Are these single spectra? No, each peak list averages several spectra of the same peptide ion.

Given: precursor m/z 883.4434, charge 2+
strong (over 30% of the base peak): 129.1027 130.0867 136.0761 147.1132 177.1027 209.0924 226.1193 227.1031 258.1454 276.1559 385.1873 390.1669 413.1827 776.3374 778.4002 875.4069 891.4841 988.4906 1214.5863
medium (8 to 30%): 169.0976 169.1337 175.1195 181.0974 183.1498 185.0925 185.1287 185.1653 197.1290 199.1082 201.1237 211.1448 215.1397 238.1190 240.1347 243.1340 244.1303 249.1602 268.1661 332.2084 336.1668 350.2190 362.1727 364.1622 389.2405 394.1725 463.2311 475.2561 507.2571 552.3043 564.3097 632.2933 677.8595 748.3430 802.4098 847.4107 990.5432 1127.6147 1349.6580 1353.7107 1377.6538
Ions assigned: {"y1": 147.1132, "y2": 276.1559, "y3": 389.2405, "y4": 552.3043, "y6": 778.4002, "y7": 891.4841, "y9": 1127.6147, "y9²⁺": 564.3097, "y11": 1353.7107, "b2": 209.0924, "b4": 413.1827, "b7": 776.3374, "b8": 875.4069, "b9": 988.4906, "b11": 1214.5863, "b12": 1377.6538, "y1-H2O": 129.1027, "y1-NH3": 130.0867, "y2-H2O": 258.1454, "a2": 181.0974, "a3": 238.1190, "a4": 385.1873, "a7": 748.3430, "a8": 847.4107, "a12": 1349.6580, "internal LP-CO": 183.1498, "internal PE-CO": 199.1082, "internal LP": 211.1448, "internal LE-CO": 215.1397, "internal PE": 227.1031, "internal LE": 243.1340, "internal HVL": 350.2190, "internal PEH": 364.1622, "internal PEY": 390.1669, "internal PEHV": 463.2311, "internal PEYLE": 632.2933, "Imm-Y": 136.0761}
Peptide call: Q[-17.0265]PGFPEHVLPEYLEK (almost certain, 99%)
Bonds covered: 10 of 14
Protein match: tRNA-cytidine(32) 2-sulfurtransferase (ttcA, P76055)
Location: 81-95

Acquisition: The sample derives from Escherichia coli. Fragmentation was carried out by HCD.